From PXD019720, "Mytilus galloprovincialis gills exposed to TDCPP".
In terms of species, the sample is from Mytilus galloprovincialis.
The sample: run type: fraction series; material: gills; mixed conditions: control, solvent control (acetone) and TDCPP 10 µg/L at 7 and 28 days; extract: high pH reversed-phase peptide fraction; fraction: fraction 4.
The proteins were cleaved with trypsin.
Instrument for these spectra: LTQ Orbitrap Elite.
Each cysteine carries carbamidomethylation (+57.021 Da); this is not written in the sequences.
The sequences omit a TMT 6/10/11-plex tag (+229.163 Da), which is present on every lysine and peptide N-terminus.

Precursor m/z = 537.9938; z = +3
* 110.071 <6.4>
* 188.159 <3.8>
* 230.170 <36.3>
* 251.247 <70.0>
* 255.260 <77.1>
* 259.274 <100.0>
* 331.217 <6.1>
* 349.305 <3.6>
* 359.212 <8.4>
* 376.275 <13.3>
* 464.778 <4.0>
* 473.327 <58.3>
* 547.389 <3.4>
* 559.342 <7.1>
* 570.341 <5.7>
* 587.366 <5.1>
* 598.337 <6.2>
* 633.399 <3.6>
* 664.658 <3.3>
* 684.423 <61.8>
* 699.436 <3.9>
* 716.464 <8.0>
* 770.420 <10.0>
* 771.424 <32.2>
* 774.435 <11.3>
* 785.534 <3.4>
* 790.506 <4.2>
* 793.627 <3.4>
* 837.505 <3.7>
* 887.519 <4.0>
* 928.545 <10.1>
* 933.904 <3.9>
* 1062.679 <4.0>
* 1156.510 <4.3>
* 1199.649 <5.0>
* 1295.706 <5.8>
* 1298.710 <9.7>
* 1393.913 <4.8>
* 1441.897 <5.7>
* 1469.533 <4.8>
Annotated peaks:
684.42	y4
473.33	y2
230.17	intact tag
376.28	y1
928.55	b4
359.21	b1
716.46	b2
331.22	a1
570.34	y3-NH3
587.37	y3
464.78	b4++
699.44	b2-NH3
Best hit: EKPDPNPK
ID confidence: 99%
Could also be: none close
PTMs: only the fixed ones | Molecular formula: C64[13C]12H125N14[15N]3O20 | Calculated monoisotopic mass: 1610.9600 Da | Precursor error: -0.3 ppm | Intensity explained: 35% | Backbone bonds with an ion: 6 of 7 | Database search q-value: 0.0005 | Species: Mytilus galloprovincialis | Neutral mass: 1610.960 Da | Stretches of unproven order: P3-D4